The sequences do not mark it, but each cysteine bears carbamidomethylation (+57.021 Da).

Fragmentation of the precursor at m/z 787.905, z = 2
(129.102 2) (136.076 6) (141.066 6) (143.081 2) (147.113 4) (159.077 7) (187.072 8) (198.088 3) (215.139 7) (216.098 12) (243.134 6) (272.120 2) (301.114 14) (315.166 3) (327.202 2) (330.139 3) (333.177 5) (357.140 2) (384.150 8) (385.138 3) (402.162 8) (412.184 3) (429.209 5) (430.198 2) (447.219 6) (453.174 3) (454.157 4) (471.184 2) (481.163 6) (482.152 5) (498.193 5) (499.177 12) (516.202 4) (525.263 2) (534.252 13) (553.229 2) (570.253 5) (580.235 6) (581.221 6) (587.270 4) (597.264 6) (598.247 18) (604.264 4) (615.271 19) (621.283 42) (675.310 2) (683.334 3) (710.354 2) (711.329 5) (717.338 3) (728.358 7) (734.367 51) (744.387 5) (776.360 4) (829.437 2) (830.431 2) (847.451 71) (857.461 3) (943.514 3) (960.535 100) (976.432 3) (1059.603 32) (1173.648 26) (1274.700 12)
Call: N[+0.9840]ANTNVIILSSNGEK
Match probability: 0.98
Matched intensity: 83%
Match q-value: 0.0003
Annotated peaks: 147.113 [y1+] | 333.177 [y3+] | 447.219 [y4+] | 534.252 [y5+] | 621.283 [y6+] | 734.367 [y7+] | 847.451 [y8+] | 960.535 [y9+] | 1059.603 [y10+] | 1173.648 [y11+] | 1274.700 [y12+] | 187.072 [b2+] | 301.114 [b3+] | 402.162 [b4+] | 516.202 [b5+] | 615.271 [b6+] | 728.358 [b7+] | 129.102 [y1-H2O+] | 315.166 [y3-H2O+] | 429.209 [y4-H2O+] | 717.338 [y7-NH3+] | 829.437 [y8-H2O+] | 830.431 [y8-NH3+] | 943.514 [y9-NH3+] | 384.150 [b4-H2O+] | 385.138 [b4-NH3+] | 498.193 [b5-H2O+] | 499.177 [b5-NH3+] | 597.264 [b6-H2O+] | 598.247 [b6-NH3+] | 711.329 [b7-NH3+] | 159.077 [a2+] | 198.088 [internal NT-H2O] | 216.098 [internal NT] | 327.202 [internal NVI] | 330.139 [internal NTN]

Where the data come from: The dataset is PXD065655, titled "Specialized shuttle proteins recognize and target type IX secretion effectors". Derived from Flavobacterium johnsoniae. Recorded for this sample: strain: CJ1827 (streptomycin-resistant derivative of ATCC 17061); material: cell lysate; medium: Casitone Yeast Extract (CYE); extract: anti-GFP co-immunoprecipitation after DSSO cross-linking. Proteins were digested with trypsin. Analysis was carried out on Q Exactive Plus. Peaks come from MaxQuant's processed lists, in which most multiply charged fragments are given as 1+.